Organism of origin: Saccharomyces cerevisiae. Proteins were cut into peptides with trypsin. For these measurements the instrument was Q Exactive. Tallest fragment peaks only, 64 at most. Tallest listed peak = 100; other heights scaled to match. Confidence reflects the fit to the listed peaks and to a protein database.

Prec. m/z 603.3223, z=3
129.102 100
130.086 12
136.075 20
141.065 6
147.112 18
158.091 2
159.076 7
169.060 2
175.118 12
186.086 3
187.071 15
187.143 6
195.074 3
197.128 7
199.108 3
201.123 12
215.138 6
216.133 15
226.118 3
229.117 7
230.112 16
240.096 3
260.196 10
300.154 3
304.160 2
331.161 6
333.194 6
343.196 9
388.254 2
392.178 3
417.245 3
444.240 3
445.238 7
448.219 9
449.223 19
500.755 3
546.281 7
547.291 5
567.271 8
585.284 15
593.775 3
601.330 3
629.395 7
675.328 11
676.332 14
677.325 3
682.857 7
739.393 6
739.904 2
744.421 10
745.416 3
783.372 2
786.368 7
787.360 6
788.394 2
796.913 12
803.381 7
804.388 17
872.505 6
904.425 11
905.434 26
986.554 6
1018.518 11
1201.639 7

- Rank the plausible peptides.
  SKDLYSQNKDLQQLK
Confidence in the match: 99%
Other candidates: none found

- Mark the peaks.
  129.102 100 y1-H2O
130.086 12 y1-NH3
136.075 20 imm(Y)
141.065 6 ?
147.112 18 y1
158.091 2 ?
159.076 7 ?
169.060 2 ?
175.118 12 ?
186.086 3 ?
187.071 15 ?
187.143 6 ?
195.074 3 ?
197.128 7 ?
199.108 3 b2-NH3
201.123 12 ?
215.138 6 ?
216.133 15 b2
226.118 3 ?
229.117 7 ?
230.112 16 ?
240.096 3 ?
260.196 10 y2
300.154 3 ?
304.160 2 b5++
331.161 6 b3
333.194 6 ?
343.196 9 ?
388.254 2 y3
392.178 3 DLY internal
417.245 3 ?
444.240 3 b4
445.238 7 ?
448.219 9 ?
449.223 19 ?
500.755 3 ?
546.281 7 ?
547.291 5 ?
567.271 8 ?
585.284 15 ?
593.775 3 ?
601.330 3 y10++
629.395 7 y5
675.328 11 ?
676.332 14 b6-H2O
677.325 3 ?
682.857 7 y11++
739.393 6 y12++
739.904 2 ?
744.421 10 y6
745.416 3 ?
783.372 2 ?
786.368 7 ?
787.360 6 ?
788.394 2 y13-NH3++
796.913 12 y13++
803.381 7 ?
804.388 17 b7-H2O
872.505 6 y7
904.425 11 ?
905.434 26 ?
986.554 6 y8
1018.518 11 ?
1201.639 7 y10

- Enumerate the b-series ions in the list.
  b2, b3, b4 and b5.

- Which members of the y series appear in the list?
  y1, y2, y3, y5, y6, y7, y8, y10, y11, y12 and y13.

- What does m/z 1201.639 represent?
  Identity of m/z 1201.639: y10 - the last 10 residues (SQNKDLQQLK), charge 1+.

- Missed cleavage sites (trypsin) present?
  Count: 2. Location: after K2 and K9.